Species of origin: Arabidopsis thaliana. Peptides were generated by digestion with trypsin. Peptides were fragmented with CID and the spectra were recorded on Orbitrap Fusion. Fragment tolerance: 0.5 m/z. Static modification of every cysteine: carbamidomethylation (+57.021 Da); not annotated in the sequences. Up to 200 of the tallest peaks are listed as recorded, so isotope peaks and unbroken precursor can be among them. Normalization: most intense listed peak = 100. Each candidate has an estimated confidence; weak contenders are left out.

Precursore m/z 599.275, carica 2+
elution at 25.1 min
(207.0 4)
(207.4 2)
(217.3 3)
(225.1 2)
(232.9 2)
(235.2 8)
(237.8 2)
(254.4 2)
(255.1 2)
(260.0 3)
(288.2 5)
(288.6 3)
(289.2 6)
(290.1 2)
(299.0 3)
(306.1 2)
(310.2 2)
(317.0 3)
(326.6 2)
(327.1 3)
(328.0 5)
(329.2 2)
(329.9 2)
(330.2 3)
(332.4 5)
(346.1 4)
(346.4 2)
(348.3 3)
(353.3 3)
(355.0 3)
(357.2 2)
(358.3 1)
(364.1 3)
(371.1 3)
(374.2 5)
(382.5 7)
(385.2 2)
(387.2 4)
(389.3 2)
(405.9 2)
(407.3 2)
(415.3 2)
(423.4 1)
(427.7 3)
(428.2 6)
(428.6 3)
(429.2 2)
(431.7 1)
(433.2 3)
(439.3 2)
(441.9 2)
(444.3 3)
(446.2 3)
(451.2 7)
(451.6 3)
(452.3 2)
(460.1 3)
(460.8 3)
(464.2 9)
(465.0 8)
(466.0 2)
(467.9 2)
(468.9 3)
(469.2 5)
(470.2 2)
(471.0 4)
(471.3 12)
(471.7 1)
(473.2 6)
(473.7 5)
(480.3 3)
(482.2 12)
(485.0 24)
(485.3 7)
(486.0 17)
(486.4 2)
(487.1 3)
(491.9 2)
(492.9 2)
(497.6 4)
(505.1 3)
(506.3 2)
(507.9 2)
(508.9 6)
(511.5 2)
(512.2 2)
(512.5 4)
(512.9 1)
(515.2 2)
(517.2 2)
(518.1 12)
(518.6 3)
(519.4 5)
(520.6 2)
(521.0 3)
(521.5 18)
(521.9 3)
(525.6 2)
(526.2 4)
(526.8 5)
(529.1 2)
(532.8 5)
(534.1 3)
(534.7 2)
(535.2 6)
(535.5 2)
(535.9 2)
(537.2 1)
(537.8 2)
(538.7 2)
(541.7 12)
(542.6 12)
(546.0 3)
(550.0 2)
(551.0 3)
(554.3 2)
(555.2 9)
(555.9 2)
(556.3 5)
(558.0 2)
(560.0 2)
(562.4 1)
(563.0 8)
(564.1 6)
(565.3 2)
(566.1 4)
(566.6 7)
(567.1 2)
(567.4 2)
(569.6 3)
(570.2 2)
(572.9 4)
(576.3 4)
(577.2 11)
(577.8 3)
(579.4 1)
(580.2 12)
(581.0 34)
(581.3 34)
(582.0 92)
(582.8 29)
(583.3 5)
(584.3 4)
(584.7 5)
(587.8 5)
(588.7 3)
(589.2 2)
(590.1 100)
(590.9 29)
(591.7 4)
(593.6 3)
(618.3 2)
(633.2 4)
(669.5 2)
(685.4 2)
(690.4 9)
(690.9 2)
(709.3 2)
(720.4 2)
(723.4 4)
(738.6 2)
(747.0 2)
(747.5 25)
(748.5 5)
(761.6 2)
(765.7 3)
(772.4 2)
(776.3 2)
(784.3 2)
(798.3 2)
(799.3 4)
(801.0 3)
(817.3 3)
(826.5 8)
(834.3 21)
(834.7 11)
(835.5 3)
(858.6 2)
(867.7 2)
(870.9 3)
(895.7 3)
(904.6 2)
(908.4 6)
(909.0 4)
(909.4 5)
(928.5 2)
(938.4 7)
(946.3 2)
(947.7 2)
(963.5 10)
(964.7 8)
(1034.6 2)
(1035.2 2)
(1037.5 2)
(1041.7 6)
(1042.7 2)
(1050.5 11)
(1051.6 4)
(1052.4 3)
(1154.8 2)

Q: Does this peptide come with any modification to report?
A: None to report.

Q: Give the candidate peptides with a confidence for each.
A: {"FSESGGDGSGGIK": "very high"}

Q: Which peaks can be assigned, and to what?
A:
235.2  b2
433.2  b4-H2O
451.2  b4
482.2  y11 2+
518.1  y6
565.3  b6
590.1  precursor-H2O 2+
690.4  y8
747.5  y9
748.5  y9 isotope
834.3  y10
938.4  b11
963.5  y11
1050.5  y12

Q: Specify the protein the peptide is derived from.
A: Peroxisomal membrane protein PEX14 (PEX14, Q9FXT6), residues 477 to 489; the same sequence is also encoded elsewhere (other genes: 2).

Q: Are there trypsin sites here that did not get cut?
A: Missed cleavages: none.

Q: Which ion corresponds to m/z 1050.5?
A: mz=1050.5; ion=y12; description=the last 12 residues (SESGGDGSGGIK), charge 1+

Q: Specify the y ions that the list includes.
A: y6, y8, y9, y10, y11 and y12.